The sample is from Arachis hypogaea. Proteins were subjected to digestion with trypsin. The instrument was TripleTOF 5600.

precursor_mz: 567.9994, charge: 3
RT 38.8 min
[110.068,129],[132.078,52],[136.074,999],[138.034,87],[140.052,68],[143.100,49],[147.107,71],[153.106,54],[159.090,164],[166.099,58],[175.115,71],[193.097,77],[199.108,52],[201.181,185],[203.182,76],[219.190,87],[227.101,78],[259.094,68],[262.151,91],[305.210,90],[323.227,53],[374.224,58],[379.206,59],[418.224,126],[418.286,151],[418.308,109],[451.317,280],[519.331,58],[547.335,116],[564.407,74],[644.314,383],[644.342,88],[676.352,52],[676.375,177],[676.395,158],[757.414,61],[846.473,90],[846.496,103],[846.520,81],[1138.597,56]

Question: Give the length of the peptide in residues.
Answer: Its length is 9 residues.

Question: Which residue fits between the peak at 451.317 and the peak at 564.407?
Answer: It works out to 113.090, which fits leucine or isoleucine (L/I) (residue mass 113.084).

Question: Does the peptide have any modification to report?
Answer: Yes, the peptide carries an iTRAQ 8-plex tag on the N-terminus and an iTRAQ 8-plex tag on K9.

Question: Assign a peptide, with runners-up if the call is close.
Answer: [+304.2054]-LEELGYELK[+304.2054] (98%)

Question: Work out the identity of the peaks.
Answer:
136.074 → Imm-Y
451.317 → y1
547.335 → b2
564.407 → y2
676.375 → b3
846.496 → b5
1138.597 → b7

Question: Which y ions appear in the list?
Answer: y1 and y2.

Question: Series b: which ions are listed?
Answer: b2, b3, b5 and b7.

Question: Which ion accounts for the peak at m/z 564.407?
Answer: m/z 564.407 is y2: the last 2 residues (LK), charge 1+.

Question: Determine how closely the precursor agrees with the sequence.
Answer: We calculate m/z 568.0009, so the error is -2.7 ppm.